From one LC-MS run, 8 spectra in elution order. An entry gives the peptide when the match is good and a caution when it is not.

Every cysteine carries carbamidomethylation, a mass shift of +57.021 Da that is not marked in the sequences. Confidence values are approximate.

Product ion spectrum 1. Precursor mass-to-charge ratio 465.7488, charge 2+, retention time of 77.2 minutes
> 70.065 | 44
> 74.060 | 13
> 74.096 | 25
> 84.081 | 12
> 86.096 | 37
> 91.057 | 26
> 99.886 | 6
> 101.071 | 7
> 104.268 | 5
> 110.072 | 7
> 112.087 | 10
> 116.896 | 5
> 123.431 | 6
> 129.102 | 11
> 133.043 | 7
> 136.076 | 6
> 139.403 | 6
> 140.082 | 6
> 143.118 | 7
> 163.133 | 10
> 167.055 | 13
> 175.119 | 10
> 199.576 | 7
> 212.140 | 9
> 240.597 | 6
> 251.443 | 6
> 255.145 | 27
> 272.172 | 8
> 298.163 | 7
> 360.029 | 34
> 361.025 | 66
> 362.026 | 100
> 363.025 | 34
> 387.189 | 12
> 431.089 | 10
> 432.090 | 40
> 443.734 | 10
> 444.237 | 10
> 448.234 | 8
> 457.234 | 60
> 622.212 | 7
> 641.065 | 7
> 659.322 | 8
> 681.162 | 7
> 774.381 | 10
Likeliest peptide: RWSQTPR
Confidence: 30%
Neutral mass: 929.483 Da
Labelled peaks:
- y1, 175.119
- y2, 272.172
- y6, 774.381
- b5, 659.322
- y2-NH3, 255.145
- p-NH3++, 457.234
- imm(P), 70.065
- imm(T), 74.060
- imm(Q), 101.071
- imm(R-NH3), 112.087

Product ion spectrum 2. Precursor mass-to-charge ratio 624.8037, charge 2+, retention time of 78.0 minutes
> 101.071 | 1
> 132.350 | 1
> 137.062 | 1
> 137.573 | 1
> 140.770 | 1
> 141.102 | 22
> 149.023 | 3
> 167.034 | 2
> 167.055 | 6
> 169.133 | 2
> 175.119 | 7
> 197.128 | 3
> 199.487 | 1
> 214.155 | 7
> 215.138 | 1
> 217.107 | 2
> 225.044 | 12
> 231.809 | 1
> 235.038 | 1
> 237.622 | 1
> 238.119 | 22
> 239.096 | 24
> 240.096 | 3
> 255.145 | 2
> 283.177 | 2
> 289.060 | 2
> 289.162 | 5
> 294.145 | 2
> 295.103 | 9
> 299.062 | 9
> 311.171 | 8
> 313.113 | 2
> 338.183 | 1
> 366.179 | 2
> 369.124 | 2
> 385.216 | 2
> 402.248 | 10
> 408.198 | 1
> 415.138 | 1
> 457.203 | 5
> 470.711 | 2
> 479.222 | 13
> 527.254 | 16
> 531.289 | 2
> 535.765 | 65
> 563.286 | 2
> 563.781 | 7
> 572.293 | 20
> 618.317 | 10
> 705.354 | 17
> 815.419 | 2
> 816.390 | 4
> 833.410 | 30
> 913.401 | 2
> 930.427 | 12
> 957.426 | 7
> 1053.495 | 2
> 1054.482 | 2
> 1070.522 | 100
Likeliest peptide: unassigned
Neutral mass: 1247.593 Da

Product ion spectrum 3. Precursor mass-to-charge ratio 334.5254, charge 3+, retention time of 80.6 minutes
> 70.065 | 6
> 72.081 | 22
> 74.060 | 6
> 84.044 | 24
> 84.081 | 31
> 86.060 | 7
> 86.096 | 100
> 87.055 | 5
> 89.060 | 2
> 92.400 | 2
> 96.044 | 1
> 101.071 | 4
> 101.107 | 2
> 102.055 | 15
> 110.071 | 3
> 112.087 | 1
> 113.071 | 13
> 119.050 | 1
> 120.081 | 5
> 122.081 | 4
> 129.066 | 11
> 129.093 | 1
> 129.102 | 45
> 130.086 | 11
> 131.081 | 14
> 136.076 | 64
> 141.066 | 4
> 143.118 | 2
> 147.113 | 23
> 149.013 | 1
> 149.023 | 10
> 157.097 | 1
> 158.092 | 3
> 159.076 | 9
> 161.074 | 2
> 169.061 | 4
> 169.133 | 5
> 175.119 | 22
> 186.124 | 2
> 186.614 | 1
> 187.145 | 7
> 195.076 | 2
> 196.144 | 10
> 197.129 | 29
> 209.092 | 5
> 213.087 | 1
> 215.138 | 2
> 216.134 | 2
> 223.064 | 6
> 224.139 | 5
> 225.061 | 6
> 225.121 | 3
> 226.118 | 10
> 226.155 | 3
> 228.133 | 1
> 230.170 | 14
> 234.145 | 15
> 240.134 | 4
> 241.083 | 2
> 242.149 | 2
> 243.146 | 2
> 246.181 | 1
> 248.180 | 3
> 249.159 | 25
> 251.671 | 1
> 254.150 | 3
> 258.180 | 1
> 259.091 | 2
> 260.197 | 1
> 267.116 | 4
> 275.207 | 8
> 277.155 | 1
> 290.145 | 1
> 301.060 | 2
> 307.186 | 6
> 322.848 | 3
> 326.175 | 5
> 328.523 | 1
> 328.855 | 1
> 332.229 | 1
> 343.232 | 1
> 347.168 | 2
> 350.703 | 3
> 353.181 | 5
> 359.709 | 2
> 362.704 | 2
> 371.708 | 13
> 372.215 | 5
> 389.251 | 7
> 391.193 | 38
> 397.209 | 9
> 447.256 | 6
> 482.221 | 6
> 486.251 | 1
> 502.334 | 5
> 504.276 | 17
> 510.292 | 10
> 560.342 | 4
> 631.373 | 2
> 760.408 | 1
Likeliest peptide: QIEELNKK
Confidence: 95%
PTMs: none; Chemical formula: C43H76N12O15; Matched intensity: 40%; Neutral mass: 1000.554 Da
Labelled peaks:
- y1, 147.113
- y1++, 74.060
- y2, 275.207
- y3, 389.251
- y4, 502.334
- y4++, 251.671
- y5, 631.373
- b2, 242.149
- y1-H2O, 129.102
- y1-NH3, 130.086
- y2-NH3, 258.180
- y3-NH3++, 186.614
- y5-H2O++, 307.186
- y6-H2O++, 371.708
- b2-H2O, 224.139
- b2-NH3, 225.121
- b3-H2O, 353.181
- b4-H2O, 482.221
- a1, 101.071
- p-H2O+++, 328.523
- imm(E-H2O), 84.044
- imm(K-NH3), 84.081
- imm(L/I), 86.096
- imm(N), 87.055
- imm(K), 101.107
- imm(E), 102.055

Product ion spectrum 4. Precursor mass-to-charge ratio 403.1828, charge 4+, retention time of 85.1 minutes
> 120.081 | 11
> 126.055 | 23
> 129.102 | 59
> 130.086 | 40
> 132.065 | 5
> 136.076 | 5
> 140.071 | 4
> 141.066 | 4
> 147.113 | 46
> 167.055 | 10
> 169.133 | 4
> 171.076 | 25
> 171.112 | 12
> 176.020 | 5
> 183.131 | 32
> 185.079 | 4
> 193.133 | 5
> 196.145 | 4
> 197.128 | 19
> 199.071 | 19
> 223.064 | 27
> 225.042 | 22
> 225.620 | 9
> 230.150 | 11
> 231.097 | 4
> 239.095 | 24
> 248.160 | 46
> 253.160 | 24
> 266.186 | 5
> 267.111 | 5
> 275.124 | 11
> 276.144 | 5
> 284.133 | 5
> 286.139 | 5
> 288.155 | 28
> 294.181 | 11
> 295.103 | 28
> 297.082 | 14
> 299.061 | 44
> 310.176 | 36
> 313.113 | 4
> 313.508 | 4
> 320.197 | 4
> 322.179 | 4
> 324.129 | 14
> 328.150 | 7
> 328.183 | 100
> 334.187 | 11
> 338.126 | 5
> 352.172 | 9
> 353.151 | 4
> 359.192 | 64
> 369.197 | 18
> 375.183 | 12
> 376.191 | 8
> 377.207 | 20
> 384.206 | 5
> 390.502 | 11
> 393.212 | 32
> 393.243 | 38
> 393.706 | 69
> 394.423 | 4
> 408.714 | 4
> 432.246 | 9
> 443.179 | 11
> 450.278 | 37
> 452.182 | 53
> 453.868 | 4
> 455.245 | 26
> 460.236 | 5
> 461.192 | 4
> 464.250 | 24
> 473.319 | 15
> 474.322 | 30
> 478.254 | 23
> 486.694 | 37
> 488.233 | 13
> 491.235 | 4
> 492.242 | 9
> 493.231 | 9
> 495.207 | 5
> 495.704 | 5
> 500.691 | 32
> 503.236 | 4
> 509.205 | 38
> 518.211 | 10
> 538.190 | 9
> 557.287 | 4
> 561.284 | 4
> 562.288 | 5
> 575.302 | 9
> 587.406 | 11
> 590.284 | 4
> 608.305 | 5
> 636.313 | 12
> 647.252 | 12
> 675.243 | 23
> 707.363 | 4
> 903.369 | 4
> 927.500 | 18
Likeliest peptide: ESSDHHLDNPTETK
Confidence: 99%
PTMs: none; Chemical formula: C65H100N20O28; Matched intensity: 32%; Neutral mass: 1608.702 Da
Labelled peaks:
- y1, 147.113
- y2, 248.160
- y3, 377.207
- y4, 478.254
- y5, 575.302
- y5++, 288.155
- y9+++, 352.172
- b8++, 461.192
- b9++, 518.211
- y1-H2O, 129.102
- y1-NH3, 130.086
- y2-H2O, 230.150
- y3-H2O, 359.192
- y4-H2O, 460.236
- y5-H2O, 557.287
- b2-H2O, 199.071
- b5-H2O, 538.190
- b6-H2O, 675.243
- b6-H2O++, 338.126
- b8-H2O, 903.369
- b8-H2O++, 452.182
- b9-H2O++, 509.205
- int. PTE, 328.150
- int. DHHL, 503.236

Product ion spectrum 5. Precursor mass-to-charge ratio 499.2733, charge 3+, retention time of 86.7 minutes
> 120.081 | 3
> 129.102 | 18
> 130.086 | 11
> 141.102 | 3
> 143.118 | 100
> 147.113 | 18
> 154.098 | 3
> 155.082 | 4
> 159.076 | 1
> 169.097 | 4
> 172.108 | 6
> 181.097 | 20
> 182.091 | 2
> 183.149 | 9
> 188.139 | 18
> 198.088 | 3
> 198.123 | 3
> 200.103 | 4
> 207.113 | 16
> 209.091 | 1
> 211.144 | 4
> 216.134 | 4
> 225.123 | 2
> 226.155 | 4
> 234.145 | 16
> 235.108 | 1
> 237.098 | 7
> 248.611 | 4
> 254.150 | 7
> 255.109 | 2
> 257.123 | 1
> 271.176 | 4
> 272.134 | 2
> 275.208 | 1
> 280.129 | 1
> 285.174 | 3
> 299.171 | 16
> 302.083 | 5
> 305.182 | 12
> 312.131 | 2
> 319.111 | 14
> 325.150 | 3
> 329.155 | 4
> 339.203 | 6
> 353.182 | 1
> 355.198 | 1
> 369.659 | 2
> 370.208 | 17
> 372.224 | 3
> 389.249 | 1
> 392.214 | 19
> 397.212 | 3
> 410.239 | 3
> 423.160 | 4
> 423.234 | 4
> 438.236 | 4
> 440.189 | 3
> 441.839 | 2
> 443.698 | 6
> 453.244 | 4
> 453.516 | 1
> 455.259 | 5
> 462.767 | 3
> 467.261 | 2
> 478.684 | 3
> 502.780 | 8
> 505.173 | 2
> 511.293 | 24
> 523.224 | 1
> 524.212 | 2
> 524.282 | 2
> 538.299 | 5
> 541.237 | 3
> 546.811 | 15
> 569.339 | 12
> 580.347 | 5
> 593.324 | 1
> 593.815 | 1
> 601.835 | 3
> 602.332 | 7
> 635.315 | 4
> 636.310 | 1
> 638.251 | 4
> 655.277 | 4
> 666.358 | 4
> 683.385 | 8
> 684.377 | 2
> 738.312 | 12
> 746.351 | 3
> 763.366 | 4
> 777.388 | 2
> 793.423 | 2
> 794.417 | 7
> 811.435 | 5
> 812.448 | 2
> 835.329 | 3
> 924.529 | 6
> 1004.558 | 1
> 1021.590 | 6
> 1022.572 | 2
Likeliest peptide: unknown
Neutral mass: 1494.798 Da

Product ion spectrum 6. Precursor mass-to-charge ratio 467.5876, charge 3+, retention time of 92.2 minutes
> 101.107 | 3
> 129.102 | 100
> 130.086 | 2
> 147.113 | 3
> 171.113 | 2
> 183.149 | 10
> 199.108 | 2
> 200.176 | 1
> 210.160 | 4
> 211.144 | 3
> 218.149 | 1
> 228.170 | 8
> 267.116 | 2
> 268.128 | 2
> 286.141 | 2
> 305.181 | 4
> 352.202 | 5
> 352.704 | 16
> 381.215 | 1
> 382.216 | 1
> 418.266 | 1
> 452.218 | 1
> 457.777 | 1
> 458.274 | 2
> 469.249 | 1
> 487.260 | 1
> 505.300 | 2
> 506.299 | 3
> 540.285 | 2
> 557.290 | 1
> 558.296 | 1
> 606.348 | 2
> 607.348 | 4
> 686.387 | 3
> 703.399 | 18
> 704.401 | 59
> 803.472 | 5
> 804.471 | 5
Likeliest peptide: not identified
Neutral mass: 1399.741 Da

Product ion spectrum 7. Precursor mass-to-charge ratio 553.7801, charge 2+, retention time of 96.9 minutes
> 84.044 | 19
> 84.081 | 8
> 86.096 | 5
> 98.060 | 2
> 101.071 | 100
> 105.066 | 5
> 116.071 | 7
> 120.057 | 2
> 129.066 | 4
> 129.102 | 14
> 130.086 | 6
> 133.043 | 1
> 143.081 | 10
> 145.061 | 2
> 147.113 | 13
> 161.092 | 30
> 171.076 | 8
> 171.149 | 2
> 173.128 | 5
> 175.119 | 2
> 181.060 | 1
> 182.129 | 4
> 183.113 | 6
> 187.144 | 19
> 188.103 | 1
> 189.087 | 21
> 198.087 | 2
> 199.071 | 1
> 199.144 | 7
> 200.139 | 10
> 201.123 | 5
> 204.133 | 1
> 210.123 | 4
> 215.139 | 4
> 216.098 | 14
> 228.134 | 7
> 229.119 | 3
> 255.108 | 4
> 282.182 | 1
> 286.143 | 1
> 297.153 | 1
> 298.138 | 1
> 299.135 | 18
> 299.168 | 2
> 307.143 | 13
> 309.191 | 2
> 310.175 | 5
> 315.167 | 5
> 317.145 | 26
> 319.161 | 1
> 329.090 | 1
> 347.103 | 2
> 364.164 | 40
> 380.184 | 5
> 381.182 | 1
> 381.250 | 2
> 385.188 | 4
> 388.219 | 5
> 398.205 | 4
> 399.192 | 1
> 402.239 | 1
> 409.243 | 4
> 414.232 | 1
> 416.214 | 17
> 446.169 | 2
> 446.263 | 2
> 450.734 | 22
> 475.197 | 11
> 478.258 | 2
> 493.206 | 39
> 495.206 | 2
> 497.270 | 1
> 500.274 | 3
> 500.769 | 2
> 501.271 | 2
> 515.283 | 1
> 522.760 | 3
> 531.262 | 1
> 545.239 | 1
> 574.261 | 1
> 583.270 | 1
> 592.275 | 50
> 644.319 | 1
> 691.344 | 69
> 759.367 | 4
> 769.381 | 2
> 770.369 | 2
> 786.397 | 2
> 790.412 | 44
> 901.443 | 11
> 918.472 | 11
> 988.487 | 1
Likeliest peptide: TSQVVVEGCK
Confidence: 99%
PTMs: only the fixed ones; Chemical formula: C45H79N13O17S; Matched intensity: 82%; Neutral mass: 1105.546 Da
Labelled peaks:
- y1, 147.113
- y2, 307.143
- y3, 364.164
- y4, 493.206
- y5, 592.275
- y6, 691.344
- y7, 790.412
- y8, 918.472
- b2, 189.087
- b3, 317.145
- b4, 416.214
- b5, 515.283
- y1-H2O, 129.102
- y1-NH3, 130.086
- y4-H2O, 475.197
- y5-H2O, 574.261
- y8-NH3, 901.443
- y8-H2O++, 450.734
- b2-H2O, 171.076
- b3-H2O, 299.135
- b4-H2O, 398.205
- b5-H2O, 497.270
- a2, 161.092
- a4, 388.219
- int. VV-CO, 171.149
- int. SQ-CO, 188.103
- int. SQ-H2O, 198.087
- int. VV, 199.144
- int. QV-CO, 200.139
- int. VE-CO, 201.123
- int. SQ, 216.098
- int. QV, 228.134
- int. VE, 229.119
- int. SQV-H2O, 297.153
- int. SQV, 315.167
- int. EGC-H2O, 329.090
- int. EGC, 347.103
- int. SQVV, 414.232
- int. VEGC, 446.169
- imm(E-H2O), 84.044
- imm(K-NH3), 84.081
- imm(Q), 101.071
- imm(C(cam)), 133.043

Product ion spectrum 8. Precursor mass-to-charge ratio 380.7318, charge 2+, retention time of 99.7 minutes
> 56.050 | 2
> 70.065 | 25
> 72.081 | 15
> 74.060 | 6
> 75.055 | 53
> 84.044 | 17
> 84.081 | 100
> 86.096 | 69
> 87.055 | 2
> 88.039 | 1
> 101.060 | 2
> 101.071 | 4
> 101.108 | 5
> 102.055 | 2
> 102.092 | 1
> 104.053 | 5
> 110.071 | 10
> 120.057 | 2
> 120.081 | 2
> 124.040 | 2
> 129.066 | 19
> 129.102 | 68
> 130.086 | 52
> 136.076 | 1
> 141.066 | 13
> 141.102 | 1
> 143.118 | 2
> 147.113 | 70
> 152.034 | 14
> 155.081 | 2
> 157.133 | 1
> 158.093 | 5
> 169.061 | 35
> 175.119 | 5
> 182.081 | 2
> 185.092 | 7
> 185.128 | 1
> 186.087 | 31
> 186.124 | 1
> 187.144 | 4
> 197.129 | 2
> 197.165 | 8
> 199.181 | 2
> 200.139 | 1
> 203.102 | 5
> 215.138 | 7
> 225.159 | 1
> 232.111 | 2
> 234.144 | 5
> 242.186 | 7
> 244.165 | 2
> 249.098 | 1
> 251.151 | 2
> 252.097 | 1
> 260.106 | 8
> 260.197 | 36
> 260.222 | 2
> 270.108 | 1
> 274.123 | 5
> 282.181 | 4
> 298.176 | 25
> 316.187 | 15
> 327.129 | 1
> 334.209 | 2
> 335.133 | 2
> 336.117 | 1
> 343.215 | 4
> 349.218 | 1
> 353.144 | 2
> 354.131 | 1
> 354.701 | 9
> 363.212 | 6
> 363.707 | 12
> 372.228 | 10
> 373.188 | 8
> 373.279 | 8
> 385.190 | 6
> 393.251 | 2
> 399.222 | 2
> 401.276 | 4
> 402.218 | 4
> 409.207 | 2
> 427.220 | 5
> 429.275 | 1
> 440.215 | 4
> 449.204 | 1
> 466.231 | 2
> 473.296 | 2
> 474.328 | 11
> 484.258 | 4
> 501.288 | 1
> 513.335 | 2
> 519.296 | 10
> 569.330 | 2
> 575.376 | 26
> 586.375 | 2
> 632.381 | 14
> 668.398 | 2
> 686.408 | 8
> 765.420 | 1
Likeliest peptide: GQTTLIK
Confidence: 80%
Neutral mass: 759.449 Da
Labelled peaks:
- y1, 147.113
- y2, 260.197
- y3, 373.279
- y4, 474.328
- y5, 575.376
- b2, 186.087
- y1-H2O, 129.102
- y1-NH3, 130.086
- y2-H2O, 242.186
- y6-NH3, 686.408
- y6-H2O++, 343.215
- b2-NH3, 169.061
- b3-NH3, 270.108
- a2, 158.093
- int. TTL-H2O, 298.176
- int. TTL, 316.187
- imm(T), 74.060
- imm(Q-NH3), 84.044
- imm(K-NH3), 84.081
- imm(L/I), 86.096
- imm(Q), 101.071
- imm(K), 101.108

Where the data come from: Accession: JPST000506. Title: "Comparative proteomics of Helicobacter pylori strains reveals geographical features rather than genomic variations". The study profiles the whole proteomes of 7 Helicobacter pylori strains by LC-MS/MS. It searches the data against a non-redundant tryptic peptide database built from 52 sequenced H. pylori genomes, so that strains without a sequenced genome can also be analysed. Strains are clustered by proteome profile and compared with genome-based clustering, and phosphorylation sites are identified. Conditions of this sample: organism: Helicobacter pylori. Proteolysis: trypsin.